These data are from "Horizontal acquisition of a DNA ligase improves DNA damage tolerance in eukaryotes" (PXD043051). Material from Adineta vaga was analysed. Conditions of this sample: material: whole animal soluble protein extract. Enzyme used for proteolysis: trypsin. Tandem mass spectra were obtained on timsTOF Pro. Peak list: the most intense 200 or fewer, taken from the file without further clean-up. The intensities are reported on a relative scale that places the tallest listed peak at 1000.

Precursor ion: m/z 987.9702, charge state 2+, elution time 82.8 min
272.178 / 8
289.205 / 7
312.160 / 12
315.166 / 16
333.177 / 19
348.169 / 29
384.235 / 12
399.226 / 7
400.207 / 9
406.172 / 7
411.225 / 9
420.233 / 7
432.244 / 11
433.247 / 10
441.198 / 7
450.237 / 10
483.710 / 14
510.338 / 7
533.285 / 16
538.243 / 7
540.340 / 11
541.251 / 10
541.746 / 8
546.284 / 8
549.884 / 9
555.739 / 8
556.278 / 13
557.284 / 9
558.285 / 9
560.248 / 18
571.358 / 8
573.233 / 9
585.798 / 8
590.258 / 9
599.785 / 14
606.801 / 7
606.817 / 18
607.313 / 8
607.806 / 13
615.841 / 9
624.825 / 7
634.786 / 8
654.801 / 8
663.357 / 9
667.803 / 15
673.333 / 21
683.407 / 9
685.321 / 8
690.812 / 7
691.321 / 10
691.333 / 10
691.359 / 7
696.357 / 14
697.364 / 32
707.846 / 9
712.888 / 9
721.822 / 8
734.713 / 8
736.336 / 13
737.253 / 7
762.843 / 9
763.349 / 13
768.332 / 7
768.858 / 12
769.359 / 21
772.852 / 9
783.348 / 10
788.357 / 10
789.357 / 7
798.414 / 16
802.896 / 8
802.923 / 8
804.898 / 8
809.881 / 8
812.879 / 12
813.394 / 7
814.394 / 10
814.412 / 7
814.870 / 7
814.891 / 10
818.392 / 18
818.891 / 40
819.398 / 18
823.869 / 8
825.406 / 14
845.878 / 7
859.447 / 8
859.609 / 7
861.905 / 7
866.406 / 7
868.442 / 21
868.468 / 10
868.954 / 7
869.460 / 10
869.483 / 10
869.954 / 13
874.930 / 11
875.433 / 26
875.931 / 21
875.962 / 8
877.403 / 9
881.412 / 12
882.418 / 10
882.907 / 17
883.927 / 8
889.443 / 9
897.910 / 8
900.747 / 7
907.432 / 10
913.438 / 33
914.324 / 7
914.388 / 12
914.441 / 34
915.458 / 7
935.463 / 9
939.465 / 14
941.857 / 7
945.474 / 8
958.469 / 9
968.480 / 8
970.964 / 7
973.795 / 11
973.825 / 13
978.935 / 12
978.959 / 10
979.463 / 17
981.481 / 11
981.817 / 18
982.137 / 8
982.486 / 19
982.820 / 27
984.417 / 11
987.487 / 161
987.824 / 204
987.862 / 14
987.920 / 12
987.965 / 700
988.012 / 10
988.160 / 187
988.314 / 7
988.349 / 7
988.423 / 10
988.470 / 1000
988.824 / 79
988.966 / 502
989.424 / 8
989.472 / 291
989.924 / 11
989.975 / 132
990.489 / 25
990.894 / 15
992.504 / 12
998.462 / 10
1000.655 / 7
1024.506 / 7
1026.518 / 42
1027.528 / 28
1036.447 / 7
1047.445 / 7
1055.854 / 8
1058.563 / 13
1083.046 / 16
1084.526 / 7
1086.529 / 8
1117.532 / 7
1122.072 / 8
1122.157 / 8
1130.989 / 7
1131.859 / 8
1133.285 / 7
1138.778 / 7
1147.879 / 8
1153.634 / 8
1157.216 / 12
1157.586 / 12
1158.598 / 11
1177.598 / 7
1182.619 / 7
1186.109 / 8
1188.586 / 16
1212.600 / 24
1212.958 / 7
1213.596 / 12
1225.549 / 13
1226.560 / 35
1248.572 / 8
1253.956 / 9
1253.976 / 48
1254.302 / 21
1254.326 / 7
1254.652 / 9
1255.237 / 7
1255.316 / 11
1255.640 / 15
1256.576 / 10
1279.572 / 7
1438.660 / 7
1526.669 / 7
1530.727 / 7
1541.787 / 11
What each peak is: y3 (333.177) | y4 (432.244) | y5 (533.285) | y6 (696.357) | y8 (939.465) | y13 (1530.727) | y14(2+) (814.394) | y15(2+) (882.907) | b3 (348.169) | b5 (560.248) | b6 (673.333) | b7 (788.357) | b11 (1279.572) | b12(2+) (721.822) | y3-H2O (315.166) | b10-H2O(2+) (538.243) | b13-NH3 (1526.669) | b13-H2O(2+) (763.349) | b14-H2O(2+) (812.879) | b15-H2O(2+) (877.403) | parent-H2O(2+) (978.959) | parent-NH3(2+) (979.463) | parent(2+) (987.965) | b7+i (789.357) | y14(2+)+i (814.891)
Possible identities:
1. [-17.0265]-QVHPDLDFTGWYTVEGK [very high]
Chemical formula: C92H127N21O28 | Calculated monoisotopic mass: 1973.9159 Da | Share of listed intensity explained: 18% | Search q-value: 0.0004